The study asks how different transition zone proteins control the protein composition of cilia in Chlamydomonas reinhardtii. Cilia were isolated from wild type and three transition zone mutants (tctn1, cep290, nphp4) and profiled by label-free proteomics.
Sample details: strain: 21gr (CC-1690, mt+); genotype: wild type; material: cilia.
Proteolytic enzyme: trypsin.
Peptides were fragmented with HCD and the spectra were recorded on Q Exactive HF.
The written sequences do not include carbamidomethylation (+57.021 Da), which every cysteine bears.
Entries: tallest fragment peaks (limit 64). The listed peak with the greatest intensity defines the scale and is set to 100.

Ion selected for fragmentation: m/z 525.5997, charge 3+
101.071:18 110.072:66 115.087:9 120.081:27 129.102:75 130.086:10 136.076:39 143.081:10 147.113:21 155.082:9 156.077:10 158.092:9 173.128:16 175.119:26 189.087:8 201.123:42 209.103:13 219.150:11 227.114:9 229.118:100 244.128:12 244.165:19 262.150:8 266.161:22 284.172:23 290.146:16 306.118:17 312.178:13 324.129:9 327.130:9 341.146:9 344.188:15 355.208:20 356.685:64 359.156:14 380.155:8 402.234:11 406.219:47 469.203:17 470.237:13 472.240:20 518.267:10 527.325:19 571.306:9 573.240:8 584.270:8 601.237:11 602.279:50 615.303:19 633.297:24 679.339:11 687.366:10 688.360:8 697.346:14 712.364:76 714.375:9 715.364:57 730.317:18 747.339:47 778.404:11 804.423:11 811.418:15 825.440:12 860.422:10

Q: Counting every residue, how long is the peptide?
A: The peptide has 14 residues.

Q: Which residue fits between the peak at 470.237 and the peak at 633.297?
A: The spacing comes out at 163.060. That corresponds to tyrosine (Y), residue mass 163.063.

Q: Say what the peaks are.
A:
129.102	y1-H2O
110.072	immonium H
715.364	b7
602.279	b6
406.219	b8-NH3++
747.339	y6
136.076	immonium Y
633.297	y5
284.172	y2
266.161	y2-H2O
147.113	y1
472.240	internal-KDDI
355.208	y3
730.317	y6-NH3
811.418	b8-NH3
359.156	internal-KDD
697.346	b7-H2O
470.237	y4
244.128	b3
860.422	y7
130.086	y1-NH3
687.366	a7
324.129	internal-DAH
584.270	b6-H2O

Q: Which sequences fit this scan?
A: GSVKDDIINYDAHK (0.99)

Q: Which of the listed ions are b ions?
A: b3, b6 and b7.

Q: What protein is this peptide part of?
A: Cytoplasmic dynein 2 heavy chain 1 (DHC1B, Q9SMH5), residues 3057 to 3070 (not unique: other genes encoding it, 1).